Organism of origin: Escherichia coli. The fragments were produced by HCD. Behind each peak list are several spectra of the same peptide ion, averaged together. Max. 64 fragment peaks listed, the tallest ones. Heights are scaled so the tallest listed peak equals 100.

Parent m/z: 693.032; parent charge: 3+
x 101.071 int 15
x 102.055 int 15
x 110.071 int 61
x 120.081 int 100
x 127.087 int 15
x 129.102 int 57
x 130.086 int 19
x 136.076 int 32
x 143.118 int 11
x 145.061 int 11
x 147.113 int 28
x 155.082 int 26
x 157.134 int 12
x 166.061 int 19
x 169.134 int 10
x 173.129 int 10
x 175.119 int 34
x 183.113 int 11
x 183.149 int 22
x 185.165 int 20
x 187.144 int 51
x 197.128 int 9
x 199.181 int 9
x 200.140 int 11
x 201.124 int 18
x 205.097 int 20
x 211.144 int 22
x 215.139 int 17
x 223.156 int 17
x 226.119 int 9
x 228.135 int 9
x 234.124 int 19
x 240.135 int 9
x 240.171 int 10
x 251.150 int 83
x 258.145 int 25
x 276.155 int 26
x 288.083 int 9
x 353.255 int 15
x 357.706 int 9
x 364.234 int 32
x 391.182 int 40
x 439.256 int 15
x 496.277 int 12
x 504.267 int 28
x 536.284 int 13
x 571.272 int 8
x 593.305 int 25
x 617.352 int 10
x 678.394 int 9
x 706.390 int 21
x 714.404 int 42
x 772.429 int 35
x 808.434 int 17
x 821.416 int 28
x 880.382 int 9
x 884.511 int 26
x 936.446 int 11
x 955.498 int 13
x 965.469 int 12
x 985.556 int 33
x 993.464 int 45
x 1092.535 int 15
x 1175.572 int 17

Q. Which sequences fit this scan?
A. LHIGDGLDN(+0.98)GVTIGPLIDEK, 0.99

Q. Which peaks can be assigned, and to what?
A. 102.06 imm E | 110.07 imm H | 127.09 int GP-CO | 129.10 y1-H2O | 130.09 y1-NH3 | 147.11 y1 | 155.08 int GP | 173.13 int VT-CO | 183.11 int VT-H2O | 183.15 int PL-CO | 187.14 int TI-CO | 197.13 int TI-H2O | 201.12 int VT | 211.14 int PL | 215.14 int TI | 223.16 a2 | 251.15 b2 | 258.15 y2-H2O | 276.16 y2 | 288.08 int DN(+0.98)G | 357.71 y6++ | 364.23 b3 | 391.18 y3 | 439.26 int PLID | 504.27 y4 | 536.28 b5 | 593.31 b6 | 617.35 y5 | 678.39 a7 | 706.39 b7 | 714.40 y6 | 821.42 b8 | 884.51 y8 | 936.45 b9 | 965.47 a10 | 985.56 y9 | 993.46 b10 | 1092.54 b11 | 1175.57 b12-H2O

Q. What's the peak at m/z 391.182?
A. The peak at m/z 391.182 is y3: the last 3 residues (DEK), charge 1+.

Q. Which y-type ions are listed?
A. y1, y2, y3, y4, y5, y6, y8 and y9.